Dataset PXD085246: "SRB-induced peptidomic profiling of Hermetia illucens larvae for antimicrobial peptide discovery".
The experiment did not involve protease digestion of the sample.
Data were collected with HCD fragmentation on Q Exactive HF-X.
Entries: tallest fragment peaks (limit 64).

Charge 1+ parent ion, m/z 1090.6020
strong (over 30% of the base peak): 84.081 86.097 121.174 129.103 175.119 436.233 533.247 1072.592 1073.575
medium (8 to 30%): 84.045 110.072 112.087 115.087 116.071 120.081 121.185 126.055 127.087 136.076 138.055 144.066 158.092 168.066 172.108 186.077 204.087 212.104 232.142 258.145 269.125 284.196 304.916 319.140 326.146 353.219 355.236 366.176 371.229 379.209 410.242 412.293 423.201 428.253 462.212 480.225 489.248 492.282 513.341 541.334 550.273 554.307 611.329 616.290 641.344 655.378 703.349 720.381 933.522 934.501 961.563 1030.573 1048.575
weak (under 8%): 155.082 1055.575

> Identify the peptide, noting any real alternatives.
- (+42.01)-SKIGINGFGR: 0.99

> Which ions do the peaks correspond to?
175.119: y1, 232.142: y2, 379.209: y3, 436.233: y4, 550.273: y5, 720.381: y7, 961.563: y9, 258.145: b2, 371.229: b3, 428.253: b4, 541.334: b5, 655.378: b6, 533.247: y5-NH3, 703.349: y7-NH3, 513.341: a5, 1072.592: p-H2O, 1073.575: p-NH3, 284.196: IGI internal, 319.140: NGF internal, 412.293: KIGI internal, 84.081: imm. K-NH3, 86.097: imm. L/I, 112.087: imm. R-NH3, 120.081: imm. F

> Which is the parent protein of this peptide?
Glyceraldehyde-3-phosphate dehydrogenase (HERILL_LOCUS2364, A0A411NQF0), residues 2 to 11.

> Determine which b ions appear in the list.
b2, b3, b4, b5 and b6.

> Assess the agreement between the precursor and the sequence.
Theory gives m/z 1090.6004; the error is then +1.5 ppm.